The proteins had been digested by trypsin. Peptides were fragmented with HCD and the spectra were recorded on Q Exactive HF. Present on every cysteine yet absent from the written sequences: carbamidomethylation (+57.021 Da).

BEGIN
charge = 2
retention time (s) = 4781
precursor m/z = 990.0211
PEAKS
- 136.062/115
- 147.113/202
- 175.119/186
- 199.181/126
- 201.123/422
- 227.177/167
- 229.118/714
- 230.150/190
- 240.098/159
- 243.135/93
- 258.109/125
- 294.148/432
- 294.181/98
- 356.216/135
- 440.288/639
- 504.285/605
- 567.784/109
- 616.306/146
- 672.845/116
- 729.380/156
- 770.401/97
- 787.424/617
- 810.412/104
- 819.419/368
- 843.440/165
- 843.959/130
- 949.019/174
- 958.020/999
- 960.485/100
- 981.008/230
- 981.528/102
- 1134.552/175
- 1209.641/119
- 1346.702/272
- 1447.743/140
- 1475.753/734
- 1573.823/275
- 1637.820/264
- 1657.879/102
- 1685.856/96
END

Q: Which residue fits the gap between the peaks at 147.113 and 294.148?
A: Difference 147.035, in line with methionine (M) with oxidation (residue mass 147.035).

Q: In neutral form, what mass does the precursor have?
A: 1978.028 Da [(m/z − 1.00728) × 2].

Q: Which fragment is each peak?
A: y1 +K = 147.11 | y2 +M[+15.9949] = 294.15 | y4 +PI = 504.29 | y6 +HE = 770.40 | y14 = 1637.82 | y14^2 = 819.42 | b2 +EV = 229.12 | b9 = 981.53 | b11 +VE = 1209.64 | b12 +H = 1346.70 | b13 +E = 1475.75 | b15 +PI = 1685.86 | b15^2 = 843.44 | y2-64 = 230.15 | y4-64 = 440.29 | y5-17 = 616.31 | y14-64 = 1573.82 | y14-64^2 = 787.42 | y14-18^2 = 810.41 | b13-18^2 = 729.38 | a2 = 201.12 | a15 = 1657.88 | precursor-64^2 = 958.02 | precursor-18^2 = 981.01 | internal EL = 243.14

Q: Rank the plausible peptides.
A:
1) EVLPSGELRVEHEPIM[+15.9949]K - 99%

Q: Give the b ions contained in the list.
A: b2, b9, b11, b12, b13 and b15.

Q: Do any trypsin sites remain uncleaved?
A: 1: after R9.

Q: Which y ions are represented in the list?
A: y1, y2, y4, y6 and y14.

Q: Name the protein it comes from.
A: Mitochondrial import inner membrane translocase subunit Tim21 (CELE_F32A11.1, O62198, Caenorhabditis elegans), residues 89 to 105.